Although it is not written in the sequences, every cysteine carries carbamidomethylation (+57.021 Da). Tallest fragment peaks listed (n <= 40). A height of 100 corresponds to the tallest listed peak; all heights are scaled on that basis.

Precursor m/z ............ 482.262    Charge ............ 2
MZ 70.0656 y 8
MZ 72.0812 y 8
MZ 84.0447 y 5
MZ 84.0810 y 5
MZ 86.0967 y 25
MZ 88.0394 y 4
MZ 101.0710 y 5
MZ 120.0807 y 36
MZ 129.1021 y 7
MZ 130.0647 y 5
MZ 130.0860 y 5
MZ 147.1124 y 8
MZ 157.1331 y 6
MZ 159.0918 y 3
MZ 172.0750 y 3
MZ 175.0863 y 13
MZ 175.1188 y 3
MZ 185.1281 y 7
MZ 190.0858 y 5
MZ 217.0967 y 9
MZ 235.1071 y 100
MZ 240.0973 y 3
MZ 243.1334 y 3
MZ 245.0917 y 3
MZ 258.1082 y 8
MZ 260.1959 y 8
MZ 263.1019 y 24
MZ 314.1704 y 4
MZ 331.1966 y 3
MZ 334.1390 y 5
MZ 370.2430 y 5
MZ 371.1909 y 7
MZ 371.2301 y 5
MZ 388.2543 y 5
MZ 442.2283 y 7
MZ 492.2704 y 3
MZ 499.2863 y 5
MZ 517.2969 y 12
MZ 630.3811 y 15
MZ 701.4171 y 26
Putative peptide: DFALEQLK (confidence 99%)
PTMs: none
Theoretical neutral mass: 962.5073 Da
Intensity explained: 85%
Protein match: PGRMC1_2 (MEDL_12809, A0A8S3QME0)
Protein's organism: Mytilus edulis
Matched peaks:
mz,ion
147.1124,y(1)
260.1959,y(2)
388.2543,y(3)
517.2969,y(4)
630.3811,y(5)
701.4171,y(6)
263.1019,b(2)
334.1390,b(3)
129.1021,y(1)-H2O
130.0860,y(1)-NH3
370.2430,y(3)-H2O
371.2301,y(3)-NH3
499.2863,y(4)-H2O
245.0917,b(2)-H2O
88.0394,a(1)
235.1071,a(2)
157.1331,internal AL-CO
185.1281,internal AL
240.0973,internal EQ-H2O
243.1334,internal LE
258.1082,internal EQ
314.1704,internal ALE
371.1909,internal LEQ
442.2283,internal ALEQ
84.0447,immonium E-H2O
84.0810,immonium K-NH3
86.0967,immonium L/I
101.0710,immonium Q
120.0807,immonium F

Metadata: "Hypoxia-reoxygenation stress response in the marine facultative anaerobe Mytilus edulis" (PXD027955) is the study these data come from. Species of origin: Mytilus edulis. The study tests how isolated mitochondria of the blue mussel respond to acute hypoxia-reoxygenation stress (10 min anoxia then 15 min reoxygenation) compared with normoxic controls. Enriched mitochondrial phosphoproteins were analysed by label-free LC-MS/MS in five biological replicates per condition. Sample conditions: material: digestive gland mitochondria; extract: phosphoprotein enrichment; treatment: normoxic control. The proteins were cleaved with trypsin. The instrument was Q Exactive.